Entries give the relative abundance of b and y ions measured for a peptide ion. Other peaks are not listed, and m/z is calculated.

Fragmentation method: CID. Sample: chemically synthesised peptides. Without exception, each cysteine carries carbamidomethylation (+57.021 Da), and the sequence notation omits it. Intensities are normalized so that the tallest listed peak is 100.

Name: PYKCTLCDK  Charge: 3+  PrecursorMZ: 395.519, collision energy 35
[147.113] 10 <y1>
[195.113] 1 <b3++>
[211.589] 1 <y3++>
[261.123] 9 <b2>
[262.140] 6 <y2>
[268.131] 2 <y4++>
[275.128] 6 <b4++>
[318.655] 1 <y5++>
[325.652] 6 <b5++>
[382.194] 11 <b6++>
[389.218] 100 <b3>
[398.670] 1 <y6++>
[422.170] 46 <y3>
[462.209] 28 <b7++>
[462.717] 28 <y7++>
[519.723] 69 <b8++>
[535.254] 29 <y4>
[544.249] 96 <y8++>
[549.249] 6 <b4>
[636.302] 11 <y5>
[650.297] 3 <b5>
[763.381] 3 <b6>
[796.333] 13 <y6>
[923.411] 1 <b7>
[924.428] 1 <y7>

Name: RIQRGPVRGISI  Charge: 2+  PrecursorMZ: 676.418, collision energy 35
[219.134] 4 <y2>
[270.192] 4 <b2>
[322.708] 1 <y6++>
[332.218] 1 <y3>
[371.235] 12 <y7++>
[389.239] 2 <y4>
[398.251] 3 <b3>
[404.251] 2 <b7++>
[482.302] 24 <b8++>
[541.825] 2 <y10++>
[545.341] 100 <y5>
[554.352] 14 <b4>
[567.354] 5 <b10++>
[610.870] 24 <b11++>
[611.374] 70 <b5>
[644.409] 19 <y6>
[708.426] 1 <b6>
[741.462] 5 <y7>
[798.483] 23 <y8>
[807.495] 1 <b7>
[954.584] 4 <y9>
[1020.617] 1 <b9>
[1082.643] 3 <y10>
[1133.701] 1 <b10>
[1195.727] 5 <y11>
[1220.733] 1 <b11>

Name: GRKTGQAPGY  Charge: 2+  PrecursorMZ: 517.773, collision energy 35
[182.081] 5 <y1>
[214.130] 1 <b2>
[239.103] 3 <y2>
[314.680] 2 <b6++>
[336.155] 72 <y3>
[342.225] 1 <b3>
[350.198] 1 <b7++>
[398.725] 10 <b8++>
[407.193] 10 <y4>
[427.236] 25 <b9++>
[443.272] 1 <b4>
[489.262] 2 <y9++>
[500.294] 56 <b5>
[592.273] 2 <y6>
[628.353] 12 <b6>
[699.390] 100 <b7>
[853.464] 2 <b9>